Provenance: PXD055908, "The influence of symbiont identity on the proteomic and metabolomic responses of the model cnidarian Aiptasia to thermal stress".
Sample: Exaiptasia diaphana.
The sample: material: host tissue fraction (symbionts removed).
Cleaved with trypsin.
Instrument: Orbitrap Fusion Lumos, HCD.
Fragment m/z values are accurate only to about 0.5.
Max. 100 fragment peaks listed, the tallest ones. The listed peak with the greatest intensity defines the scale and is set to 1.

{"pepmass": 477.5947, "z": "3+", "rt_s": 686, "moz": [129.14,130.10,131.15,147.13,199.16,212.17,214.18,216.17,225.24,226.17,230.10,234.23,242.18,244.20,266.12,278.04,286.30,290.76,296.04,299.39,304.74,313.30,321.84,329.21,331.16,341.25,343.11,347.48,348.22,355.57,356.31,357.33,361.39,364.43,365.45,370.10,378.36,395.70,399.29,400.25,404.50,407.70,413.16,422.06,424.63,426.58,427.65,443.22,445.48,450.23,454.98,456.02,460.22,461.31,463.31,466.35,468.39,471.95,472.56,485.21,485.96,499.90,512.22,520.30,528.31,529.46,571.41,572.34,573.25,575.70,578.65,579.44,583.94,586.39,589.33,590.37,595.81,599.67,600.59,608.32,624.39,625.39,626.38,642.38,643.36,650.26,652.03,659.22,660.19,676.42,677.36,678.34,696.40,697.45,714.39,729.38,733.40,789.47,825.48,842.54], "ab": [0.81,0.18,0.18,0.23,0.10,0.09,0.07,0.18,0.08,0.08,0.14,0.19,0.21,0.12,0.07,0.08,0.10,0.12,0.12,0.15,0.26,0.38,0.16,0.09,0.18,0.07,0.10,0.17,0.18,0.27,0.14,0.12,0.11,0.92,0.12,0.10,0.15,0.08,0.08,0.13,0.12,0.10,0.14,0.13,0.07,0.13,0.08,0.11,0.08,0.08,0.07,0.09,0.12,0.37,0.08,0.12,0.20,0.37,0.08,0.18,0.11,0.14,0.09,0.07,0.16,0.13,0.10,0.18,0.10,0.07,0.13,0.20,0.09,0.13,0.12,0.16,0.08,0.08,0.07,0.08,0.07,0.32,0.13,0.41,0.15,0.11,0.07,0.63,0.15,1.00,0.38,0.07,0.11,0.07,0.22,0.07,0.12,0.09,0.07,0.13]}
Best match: KRDQNISQLNSK
Match confidence: 99%
Chemical formula: C58H103N21O21 | Theoretical neutral mass: 1429.7637 Da | Matched intensity: 38% | Cleavages seen: 10 of 11 | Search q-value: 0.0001
Assignments:
147.13	y1
234.23	y2
348.22	y3
461.31	y4
589.33	y5
676.42	y6
789.47	y7
652.03	y11^2+
400.25	b3
528.31	b4
642.38	b5
321.84	b5^2+
378.36	b6^2+
842.54	b7
422.06	b7^2+
129.14	y1-H2O
216.17	y2-H2O
331.16	y3-NH3
572.34	y5-NH3
624.39	b5-H2O
625.39	b5-NH3
825.48	b7-NH3
471.95	precursor-H2O^3+
626.38	b5-NH3 isotope
643.36	b5 isotope
677.36	y6 isotope